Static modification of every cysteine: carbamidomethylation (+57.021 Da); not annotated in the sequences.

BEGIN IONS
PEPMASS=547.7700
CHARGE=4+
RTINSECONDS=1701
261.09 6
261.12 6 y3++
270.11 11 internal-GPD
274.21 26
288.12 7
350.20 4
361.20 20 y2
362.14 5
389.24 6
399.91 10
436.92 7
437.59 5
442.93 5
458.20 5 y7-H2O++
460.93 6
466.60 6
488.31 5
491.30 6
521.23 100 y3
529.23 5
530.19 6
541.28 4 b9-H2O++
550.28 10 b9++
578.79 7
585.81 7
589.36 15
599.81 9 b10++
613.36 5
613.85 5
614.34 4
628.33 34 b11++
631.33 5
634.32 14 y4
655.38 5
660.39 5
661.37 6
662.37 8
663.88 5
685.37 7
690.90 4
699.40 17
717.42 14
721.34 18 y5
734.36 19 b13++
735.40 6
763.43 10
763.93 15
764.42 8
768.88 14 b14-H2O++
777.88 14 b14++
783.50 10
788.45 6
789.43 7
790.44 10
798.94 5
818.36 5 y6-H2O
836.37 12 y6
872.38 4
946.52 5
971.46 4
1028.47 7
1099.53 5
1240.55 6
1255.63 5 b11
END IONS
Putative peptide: VKDLWDRGEVGPDSLCWR
ID confidence: fairly high
Modifications: only the fixed ones | Molecular formula: C96H146N28O29S | Precursor mass error: -1.0 ppm | Explained intensity: 47% | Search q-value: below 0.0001 | Residues whose order the peaks leave open: V1-E9, W17-R18

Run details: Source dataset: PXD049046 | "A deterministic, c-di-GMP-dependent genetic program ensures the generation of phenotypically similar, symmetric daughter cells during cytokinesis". Species of origin: Myxococcus xanthus. Conditions of this sample: material: cells; treatment: biotin 100 µM and cephalexin 35 µg/ml; time: 4 h; medium: 1% CTT liquid medium; extract: streptavidin enrichment of biotinylated proteins, on-bead tryptic digest. enzyme=trypsin. Fragment spectra were generated by HCD and measured on Orbitrap Exploris 480.